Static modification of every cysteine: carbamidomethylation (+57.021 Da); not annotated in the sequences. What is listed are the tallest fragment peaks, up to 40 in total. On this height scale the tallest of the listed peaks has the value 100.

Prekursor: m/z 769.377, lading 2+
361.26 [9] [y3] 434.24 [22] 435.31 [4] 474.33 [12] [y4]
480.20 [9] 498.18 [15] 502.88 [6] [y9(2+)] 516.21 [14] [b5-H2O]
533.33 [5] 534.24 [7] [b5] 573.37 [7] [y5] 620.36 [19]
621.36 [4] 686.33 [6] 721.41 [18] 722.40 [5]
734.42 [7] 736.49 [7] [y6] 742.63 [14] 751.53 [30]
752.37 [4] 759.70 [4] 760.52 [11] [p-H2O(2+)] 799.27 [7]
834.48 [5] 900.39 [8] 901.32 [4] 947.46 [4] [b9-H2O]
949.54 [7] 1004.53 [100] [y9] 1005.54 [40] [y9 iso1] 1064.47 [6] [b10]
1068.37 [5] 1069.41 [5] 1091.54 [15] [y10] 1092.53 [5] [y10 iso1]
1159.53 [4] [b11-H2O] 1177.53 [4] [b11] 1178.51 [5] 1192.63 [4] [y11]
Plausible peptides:
1. ESETSPGNYVLSVR [confident, 99%]
PTMs: none | Calculated monoisotopic mass: 1536.7420 Da | Order taken from the database: E1-E3, P6-N8, S12-R14

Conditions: The sample comes from Magallana gigas. Sample details: material: gill mitochondria; extract: phosphoprotein-enriched mitochondrial proteins. Digested with trypsin. Fragment m/z values are accurate only to about 0.5.